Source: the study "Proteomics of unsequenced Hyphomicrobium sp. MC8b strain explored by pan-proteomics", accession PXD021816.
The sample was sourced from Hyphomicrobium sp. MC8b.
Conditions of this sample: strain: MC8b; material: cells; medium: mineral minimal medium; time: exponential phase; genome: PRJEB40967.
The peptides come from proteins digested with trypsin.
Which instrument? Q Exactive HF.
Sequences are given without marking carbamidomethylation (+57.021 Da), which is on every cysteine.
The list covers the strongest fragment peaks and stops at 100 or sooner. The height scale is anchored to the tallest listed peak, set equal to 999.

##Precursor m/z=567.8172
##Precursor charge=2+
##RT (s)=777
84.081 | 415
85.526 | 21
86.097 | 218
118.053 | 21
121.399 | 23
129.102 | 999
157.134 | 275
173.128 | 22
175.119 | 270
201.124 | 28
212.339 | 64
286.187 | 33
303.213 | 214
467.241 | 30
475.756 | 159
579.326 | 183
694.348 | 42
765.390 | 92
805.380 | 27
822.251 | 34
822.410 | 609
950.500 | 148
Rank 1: ALKGADFEKR
Confidence in the match: high
Modified residues: none | Elemental formula: C50H83N15O15 | Calculated mass: 1133.6193 Da | Mass error: +0.5 ppm | Matched intensity: 69% | Bond coverage: 7 of 9 | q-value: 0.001
Fragment matches:
mz,ion
175.119,y1 +R
303.213,y2 +K
579.326,y4 +FE
694.348,y5 +D
765.390,y6 +A
822.410,y7 +G
950.500,y8 +K
475.756,y8 2+
286.187,y2-NH3
805.380,y7-NH3
467.241,y8-NH3 2+
157.134,a2
84.081,imm K-NH3
86.097,imm L/I